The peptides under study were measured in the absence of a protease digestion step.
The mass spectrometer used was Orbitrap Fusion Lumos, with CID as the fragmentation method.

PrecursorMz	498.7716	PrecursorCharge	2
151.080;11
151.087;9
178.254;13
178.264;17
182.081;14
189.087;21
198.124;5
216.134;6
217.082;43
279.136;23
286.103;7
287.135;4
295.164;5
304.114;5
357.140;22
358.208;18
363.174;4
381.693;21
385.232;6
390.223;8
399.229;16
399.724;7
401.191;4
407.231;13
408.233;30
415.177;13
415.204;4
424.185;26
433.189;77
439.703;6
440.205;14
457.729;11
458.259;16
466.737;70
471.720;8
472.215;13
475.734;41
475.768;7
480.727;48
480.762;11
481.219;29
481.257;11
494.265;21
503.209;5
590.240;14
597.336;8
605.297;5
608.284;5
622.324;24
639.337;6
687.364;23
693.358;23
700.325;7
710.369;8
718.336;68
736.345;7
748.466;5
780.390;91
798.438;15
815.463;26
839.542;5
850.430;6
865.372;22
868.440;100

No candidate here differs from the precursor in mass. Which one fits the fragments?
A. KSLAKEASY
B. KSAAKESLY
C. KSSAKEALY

KSAAKESLY (B). Looking at matched b and y ions, we get 5 for A, 9 for B and 6 for C.

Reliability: 99%
Ions assigned: 182.081 [y1 +Y], 295.164 [y2 +L], 639.337 [y5 +KES], 710.369 [y6 +A], 868.440 [y8 +SA], 216.134 [b2 +KS], 358.208 [b4 +AA], 815.463 [b8], 408.233 [b8(2+)], 850.430 [y8-18], 198.124 [b2-18], 597.336 [b6-18], 798.438 [b8-17], 399.229 [b8-18(2+)], 399.724 [b8-17(2+)], 458.259 [internal-KESL]
Apparently also in the isolation window: SESAQSKM[Oxidation]L (2+, m/z 498.74): 217.082 [b2], 279.136 [y2], 304.114 [b3], 407.231 [y3], 494.265 [y4], 503.209 [b5], 590.240 [b6], 622.324 [y5], 693.358 [y6], 718.336 [b7], 780.390 [y7], 865.372 [b8]